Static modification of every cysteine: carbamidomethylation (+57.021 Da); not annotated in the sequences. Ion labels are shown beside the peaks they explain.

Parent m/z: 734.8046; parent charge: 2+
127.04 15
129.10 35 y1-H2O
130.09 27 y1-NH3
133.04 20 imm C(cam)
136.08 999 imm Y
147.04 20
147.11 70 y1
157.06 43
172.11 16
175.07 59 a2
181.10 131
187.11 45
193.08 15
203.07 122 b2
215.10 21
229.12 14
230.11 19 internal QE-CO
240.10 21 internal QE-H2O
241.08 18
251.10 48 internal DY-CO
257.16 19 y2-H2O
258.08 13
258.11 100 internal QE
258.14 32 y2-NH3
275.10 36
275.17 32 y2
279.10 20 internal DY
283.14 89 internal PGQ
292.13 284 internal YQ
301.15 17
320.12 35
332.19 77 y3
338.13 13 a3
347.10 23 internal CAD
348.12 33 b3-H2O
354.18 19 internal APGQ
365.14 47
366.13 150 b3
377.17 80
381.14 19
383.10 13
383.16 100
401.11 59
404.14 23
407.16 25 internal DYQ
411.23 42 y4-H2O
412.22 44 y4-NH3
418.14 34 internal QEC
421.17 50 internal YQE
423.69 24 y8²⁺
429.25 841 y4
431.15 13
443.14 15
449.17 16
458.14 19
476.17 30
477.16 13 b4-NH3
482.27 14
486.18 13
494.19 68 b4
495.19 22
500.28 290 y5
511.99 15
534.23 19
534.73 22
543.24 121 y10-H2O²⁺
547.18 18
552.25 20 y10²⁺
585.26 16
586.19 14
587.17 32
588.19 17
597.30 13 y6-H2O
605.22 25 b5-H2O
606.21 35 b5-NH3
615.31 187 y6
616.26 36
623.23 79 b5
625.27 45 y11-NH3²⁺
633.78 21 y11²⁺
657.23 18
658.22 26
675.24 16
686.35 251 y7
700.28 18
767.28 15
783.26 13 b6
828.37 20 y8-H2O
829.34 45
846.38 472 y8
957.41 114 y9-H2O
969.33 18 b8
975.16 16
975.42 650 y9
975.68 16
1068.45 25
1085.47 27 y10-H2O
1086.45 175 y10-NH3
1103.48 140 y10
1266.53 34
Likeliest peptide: SDYQECADAPGQK (very strong)
Mods: only the fixed ones | Formula: C59H89N17O25S | Monoisotopic mass: 1467.5936 Da | Precursor error: +0.7 ppm | Backbone bonds with an ion: 11 of 12 | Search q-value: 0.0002 | From protein: Carboxypeptidase (AO090012000706, Q2UC77) | Location: 350-362 | Measured neutral mass: 1467.595 Da | Order taken from the database: S1-D2

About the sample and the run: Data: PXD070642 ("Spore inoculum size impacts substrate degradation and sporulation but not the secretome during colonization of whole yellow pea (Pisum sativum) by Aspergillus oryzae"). Species in the dataset: Lathyrus oleraceus and Aspergillus oryzae RIB40. The study asks how spore inoculum size affects solid-state fermentation of whole yellow pea by Aspergillus oryzae, grown for 7 days. Aqueous extracts of colonized peas from different inoculum sizes were compared by secretome proteomics, alongside enzyme assays, colonization, biomass loss and sporulation. The sample: material: aqueous extract of colonized pea; time: 7 days; medium: whole yellow pea (solid-state fermentation). Digestion protease: trypsin. MS/MS acquired on Orbitrap Exploris 480.